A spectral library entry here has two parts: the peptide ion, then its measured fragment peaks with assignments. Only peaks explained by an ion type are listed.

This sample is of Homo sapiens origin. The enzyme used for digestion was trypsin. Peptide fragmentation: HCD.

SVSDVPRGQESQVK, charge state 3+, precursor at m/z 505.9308
-----
101.071 , 28 (Imm-Q)
102.055 , 25 (Imm-E)
129.103 , 205 (y1-H2O)
130.086 , 89 (y1-NH3)
147.113 , 154 (y1)
159.113 , 999 (a2)
175.071 , 18 (SD-CO internal)
187.108 , 219 (b2)
203.066 , 53 (SD internal)
216.098 , 19 (SQ internal)
228.171 , 12 (y2-H2O)
246.180 , 57 (y2)
302.134 , 18 (VSD internal)
357.213 , 18 (y3-NH3)
389.162 , 13 (b4)
461.269 , 26 (y4)
514.779 , 105 (y9²⁺)
555.803 , 14 (y10-NH3²⁺)
564.313 , 193 (y10²⁺)
568.280 , 15 (PRGQE internal)
621.822 , 56 (y11²⁺)
656.830 , 22 (y12-NH3²⁺)
665.342 , 437 (y12²⁺)
1028.543 , 21 (y9)
-----
Confidence: 99%

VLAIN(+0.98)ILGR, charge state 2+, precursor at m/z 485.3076
-----
157.134 , 113 (LA-CO internal)
175.119 , 52 (y1)
185.130 , 67 (LA internal)
185.165 , 910 (a2)
201.123 , 32 (IN(+0.98)-CO internal)
213.160 , 617 (b2)
229.119 , 18 (IN(+0.98) internal)
232.141 , 86 (y2)
284.197 , 262 (b3)
300.156 , 36 (AIN(+0.98) internal)
328.195 , 16 (y3-NH3)
345.224 , 94 (y3)
413.239 , 23 (LAIN(+0.98) internal)
458.309 , 220 (y4)
512.307 , 21 (b5)
573.337 , 423 (y5)
686.420 , 252 (y6)
757.458 , 999 (y7)
870.539 , 72 (y8)
-----
Confidence: 99%

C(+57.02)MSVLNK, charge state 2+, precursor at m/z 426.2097
-----
129.102 , 665 (y1-H2O)
130.086 , 170 (y1-NH3)
133.043 , 458 (a1)
147.113 , 301 (y1)
159.113 , 160 (SV-CO internal)
187.108 , 253 (SV internal)
201.069 , 94 (MS-H2O internal)
219.080 , 34 (MS internal)
228.134 , 115 (LN internal)
243.145 , 85 (y2-H2O)
244.129 , 226 (y2-NH3)
261.156 , 776 (y2)
264.084 , 525 (a2)
292.079 , 237 (b2)
300.139 , 81 (MSV-H2O internal)
300.192 , 126 (SVL internal)
318.149 , 69 (MSV internal)
357.213 , 110 (y3-NH3)
361.100 , 238 (b3-H2O)
374.240 , 585 (y3)
379.110 , 196 (b3)
414.236 , 50 (SVLN internal)
460.168 , 180 (b4-H2O)
473.308 , 149 (y4)
478.179 , 33 (b4)
543.314 , 63 (y5-NH3)
560.341 , 999 (y5)
573.253 , 36 (b5-H2O)
691.381 , 234 (y6)
-----
Confidence: 99%

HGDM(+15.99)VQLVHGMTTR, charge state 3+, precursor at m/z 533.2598
-----
110.072 , 753 (Imm-H)
158.093 , 46 (y1-NH3)
167.094 , 46 (a2)
175.120 , 156 (y1)
195.089 , 221 (b2)
228.135 , 39 (VQ internal)
237.136 , 52 (VH internal)
276.168 , 33 (y2)
278.615 , 44 (b5²⁺)
292.105 , 77 (b3-H2O)
310.116 , 73 (b3)
320.092 , 66 (GDM(+15.99) internal)
326.130 , 28 (HGM internal)
342.640 , 48 (b6²⁺)
351.673 , 359 (y6²⁺)
360.190 , 31 (y3-NH3)
377.217 , 68 (y3)
393.153 , 61 (b4-CH4SO)
457.152 , 169 (b4)
492.223 , 122 (b5-CH4SO)
508.258 , 135 (y4)
511.926 , 60 (p-CH4SO³⁺)
513.268 , 30 (y9-NH3²⁺)
528.227 , 58 (a5)
548.254 , 46 (y5-NH3)
556.221 , 155 (b5)
565.279 , 997 (y5)
620.282 , 219 (b6-CH4SO)
684.277 , 270 (b6)
702.339 , 999 (y6)
733.367 , 211 (b7-CH4SO)
769.372 , 43 (a7)
780.338 , 28 (b7-NH3)
797.365 , 161 (b7)
801.407 , 246 (y7)
832.436 , 115 (b8-CH4SO)
896.433 , 96 (b8)
914.492 , 145 (y8)
1025.532 , 35 (y9-NH3)
1042.550 , 73 (y9)
-----
Confidence: 99%

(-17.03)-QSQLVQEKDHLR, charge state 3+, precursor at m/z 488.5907
-----
171.076 , 109 (a2)
175.119 , 163 (y1)
181.060 , 32 (b2-H2O)
185.165 , 39 (LV-CO internal)
198.088 , 26 (SQ-H2O internal)
199.072 , 84 (b2)
213.159 , 32 (LV internal)
216.098 , 27 (SQ internal)
228.134 , 86 (VQ internal)
258.108 , 31 (QE internal)
288.203 , 91 (y2)
309.119 , 909 (b3-H2O)
327.130 , 999 (b3)
412.219 , 200 (a4)
423.187 , 92 (b4-NH3)
425.262 , 354 (y3)
440.213 , 391 (b4)
454.240 , 111 (y7-H2O²⁺)
454.735 , 133 (y7-NH3²⁺)
463.245 , 28 (y7²⁺)
511.288 , 21 (a5)
512.780 , 201 (y8²⁺)
539.283 , 37 (b5)
540.289 , 193 (y4)
569.322 , 100 (y9²⁺)
668.385 , 112 (y5)
797.420 , 162 (y6)
-----
Confidence: 99%